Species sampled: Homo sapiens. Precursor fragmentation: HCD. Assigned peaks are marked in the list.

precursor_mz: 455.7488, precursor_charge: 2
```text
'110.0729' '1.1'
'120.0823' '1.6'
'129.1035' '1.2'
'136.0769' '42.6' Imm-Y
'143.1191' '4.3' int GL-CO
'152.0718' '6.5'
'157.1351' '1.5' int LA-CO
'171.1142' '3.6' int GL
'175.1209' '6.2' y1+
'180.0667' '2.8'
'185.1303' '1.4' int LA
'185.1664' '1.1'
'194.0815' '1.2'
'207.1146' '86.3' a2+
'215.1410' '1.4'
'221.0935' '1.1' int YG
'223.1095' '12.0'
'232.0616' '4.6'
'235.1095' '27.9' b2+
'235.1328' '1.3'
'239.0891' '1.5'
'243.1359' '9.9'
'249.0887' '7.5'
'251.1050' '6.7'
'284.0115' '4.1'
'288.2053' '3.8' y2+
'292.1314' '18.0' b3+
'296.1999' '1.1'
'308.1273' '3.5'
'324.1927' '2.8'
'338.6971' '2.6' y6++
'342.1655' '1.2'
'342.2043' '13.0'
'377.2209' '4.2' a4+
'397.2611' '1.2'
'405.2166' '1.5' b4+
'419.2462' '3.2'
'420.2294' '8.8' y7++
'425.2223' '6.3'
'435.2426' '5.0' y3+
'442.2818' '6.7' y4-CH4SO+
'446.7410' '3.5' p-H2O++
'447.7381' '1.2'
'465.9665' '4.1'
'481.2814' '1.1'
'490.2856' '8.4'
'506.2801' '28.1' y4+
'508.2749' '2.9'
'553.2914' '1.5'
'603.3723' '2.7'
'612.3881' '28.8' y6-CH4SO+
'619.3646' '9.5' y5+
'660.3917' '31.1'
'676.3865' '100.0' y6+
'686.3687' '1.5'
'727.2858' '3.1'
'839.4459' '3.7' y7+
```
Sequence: AYGLAM[Oxidation]LR
ID confidence: high
Chemical formula: C40H67N11O11S
Theoretical neutral mass: 909.4742 Da
Precursor mass error: +9.7 ppm
Explained intensity: 72%
Cleavages seen: 7 of 7
Measured neutral mass: 909.483 Da
Stretches of unproven order: none